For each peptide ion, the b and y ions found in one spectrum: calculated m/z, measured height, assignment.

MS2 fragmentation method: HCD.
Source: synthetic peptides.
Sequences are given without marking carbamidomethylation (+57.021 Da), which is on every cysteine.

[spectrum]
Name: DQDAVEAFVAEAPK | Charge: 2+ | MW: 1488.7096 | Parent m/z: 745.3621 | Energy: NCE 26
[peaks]
- mass:961.499; rel:100.0; label:y9+
- mass:430.157; rel:89.0; label:b4+
- mass:359.120; rel:78.0; label:b3+
- mass:244.093; rel:66.0; label:b2+
- mass:1060.567; rel:49.0; label:y10+
- mass:1246.631; rel:40.0; label:y12+
- mass:832.456; rel:38.0; label:y8+
- mass:529.225; rel:31.0; label:b5+
- mass:761.419; rel:30.0; label:y7+
- mass:244.166; rel:26.0; label:y2+
- mass:315.203; rel:24.0; label:y3+
- mass:515.282; rel:24.0; label:y5+
- mass:1131.604; rel:20.0; label:y11+
- mass:614.351; rel:17.0; label:y6+
- mass:444.245; rel:12.0; label:y4+
- mass:658.268; rel:9.0; label:b6+
- mass:729.305; rel:8.0; label:b7+
- mass:876.373; rel:5.0; label:b8+
- mass:975.442; rel:4.0; label:b9+
- mass:147.113; rel:3.0; label:y1+
- mass:1046.479; rel:2.0; label:b10+
- mass:1175.521; rel:2.0; label:b11+

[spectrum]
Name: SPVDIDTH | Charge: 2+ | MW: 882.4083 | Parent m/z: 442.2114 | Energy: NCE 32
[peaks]
- mass:156.077; rel:100.0; label:y1+
- mass:600.262; rel:97.0; label:y5+
- mass:257.124; rel:79.0; label:y2+
- mass:398.695; rel:76.0; label:y7++
- mass:185.092; rel:63.0; label:b2+
- mass:699.331; rel:59.0; label:y6+
- mass:399.187; rel:33.0; label:b4+
- mass:372.151; rel:32.0; label:y3+
- mass:485.235; rel:27.0; label:y4+
- mass:284.160; rel:10.0; label:b3+
- mass:796.384; rel:5.0; label:y7+

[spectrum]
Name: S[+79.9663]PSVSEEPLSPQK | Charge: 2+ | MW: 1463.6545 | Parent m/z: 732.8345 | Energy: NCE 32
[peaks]
- mass:1014.510; rel:100.0; label:y9+
- mass:372.224; rel:80.0; label:y3+
- mass:669.393; rel:63.0; label:y6+
- mass:1113.579; rel:28.0; label:y10+
- mass:265.058; rel:22.0; label:b2+
- mass:459.256; rel:21.0; label:y4+
- mass:927.478; rel:17.0; label:y8+
- mass:147.113; rel:16.0; label:y1+
- mass:798.436; rel:16.0; label:y7+
- mass:352.090; rel:8.0; label:b3+
- mass:1200.611; rel:7.0; label:y11+
- mass:275.171; rel:5.0; label:y2+

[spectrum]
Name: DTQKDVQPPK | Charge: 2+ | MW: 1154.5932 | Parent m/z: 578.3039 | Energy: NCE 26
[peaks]
- mass:341.218; rel:100.0; label:y3+
- mass:815.389; rel:41.0; label:b7+
- mass:520.790; rel:33.0; label:y9++
- mass:811.467; rel:27.0; label:y7+
- mass:683.372; rel:23.0; label:y6+
- mass:244.166; rel:18.0; label:y2+
- mass:588.262; rel:17.0; label:b5+
- mass:687.331; rel:13.0; label:b6+
- mass:470.267; rel:11.0; label:y8++
- mass:505.251; rel:11.0; label:b9++
- mass:912.442; rel:8.0; label:b8+
- mass:568.345; rel:7.0; label:y5+
- mass:217.082; rel:6.0; label:b2+
- mass:939.526; rel:6.0; label:y8+
- mass:345.140; rel:5.0; label:b3+
- mass:147.113; rel:4.0; label:y1+

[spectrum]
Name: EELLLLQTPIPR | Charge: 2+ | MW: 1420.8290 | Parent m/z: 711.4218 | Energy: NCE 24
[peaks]
- mass:711.429; rel:100.0; label:b6+
- mass:824.499; rel:93.0; label:y7+
- mass:937.583; rel:69.0; label:y8+
- mass:583.356; rel:46.0; label:y5+
- mass:372.177; rel:45.0; label:b3+
- mass:485.261; rel:33.0; label:b4+
- mass:482.309; rel:32.0; label:y4+
- mass:598.345; rel:30.0; label:b5+
- mass:272.172; rel:25.0; label:y2+
- mass:259.092; rel:24.0; label:b2+
- mass:1050.667; rel:24.0; label:y9+
- mass:582.379; rel:9.0; label:y10++
- mass:1163.751; rel:8.0; label:y10+
- mass:940.535; rel:7.0; label:b8+
- mass:839.487; rel:6.0; label:b7+
- mass:469.295; rel:5.0; label:y8++
- mass:385.256; rel:3.0; label:y3+
- mass:525.837; rel:3.0; label:y9++
- mass:1150.672; rel:3.0; label:b10+
- mass:175.119; rel:2.0; label:y1+

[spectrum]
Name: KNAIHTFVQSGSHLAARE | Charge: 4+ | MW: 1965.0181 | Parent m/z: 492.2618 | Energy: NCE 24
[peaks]
- mass:613.315; rel:100.0; label:y17+++
- mass:577.799; rel:75.0; label:y11++
- mass:446.236; rel:50.0; label:y4+
- mass:464.236; rel:50.0; label:y9++
- mass:528.265; rel:50.0; label:y10++
- mass:651.333; rel:50.0; label:y12++
- mass:282.666; rel:25.0; label:b5++
- mass:333.190; rel:25.0; label:b6++
- mass:468.241; rel:25.0; label:y13+++
- mass:469.909; rel:25.0; label:b13+++
- mass:559.320; rel:25.0; label:y5+
- mass:701.857; rel:25.0; label:y13++

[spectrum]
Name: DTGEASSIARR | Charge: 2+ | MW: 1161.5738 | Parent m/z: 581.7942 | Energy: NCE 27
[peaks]
- mass:524.281; rel:100.0; label:y10++
- mass:380.725; rel:9.0; label:y7++
- mass:175.119; rel:5.0; label:y1+
- mass:988.469; rel:5.0; label:b10+
- mass:217.082; rel:3.0; label:b2+
- mass:473.757; rel:3.0; label:y9++
- mass:403.146; rel:2.0; label:b4+
- mass:474.183; rel:2.0; label:b5+
- mass:689.405; rel:2.0; label:y6+
- mass:602.373; rel:1.0; label:y5+
- mass:760.442; rel:1.0; label:y7+

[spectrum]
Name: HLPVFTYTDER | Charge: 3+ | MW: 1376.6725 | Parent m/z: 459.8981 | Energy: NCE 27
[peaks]
- mass:520.236; rel:100.0; label:y4+
- mass:447.271; rel:85.0; label:b4+
- mass:304.162; rel:79.0; label:y2+
- mass:683.299; rel:75.0; label:y5+
- mass:251.150; rel:68.0; label:b2+
- mass:594.340; rel:46.0; label:b5+
- mass:784.347; rel:38.0; label:y6+
- mass:419.188; rel:30.0; label:y3+
- mass:695.388; rel:16.0; label:b6+
- mass:175.119; rel:11.0; label:y1+
- mass:342.153; rel:10.0; label:y5++
- mass:348.203; rel:10.0; label:b3+
- mass:260.622; rel:5.0; label:y4++
- mass:392.677; rel:3.0; label:y6++
- mass:931.416; rel:3.0; label:y7+
- mass:297.674; rel:2.0; label:b5++
- mass:858.451; rel:2.0; label:b7+

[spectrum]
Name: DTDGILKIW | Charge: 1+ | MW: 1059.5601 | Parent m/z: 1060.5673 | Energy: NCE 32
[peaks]
- mass:389.130; rel:100.0; label:b4+
- mass:502.214; rel:81.0; label:b5+
- mass:856.477; rel:56.0; label:b8+
- mass:615.298; rel:32.0; label:b6+
- mass:446.276; rel:27.0; label:y3+
- mass:217.082; rel:14.0; label:b2+
- mass:318.181; rel:12.0; label:y2+
- mass:559.360; rel:10.0; label:y4+
- mass:743.393; rel:8.0; label:b7+
- mass:332.109; rel:7.0; label:b3+
- mass:205.097; rel:6.0; label:y1+
- mass:729.466; rel:2.0; label:y6+
- mass:945.540; rel:2.0; label:y8+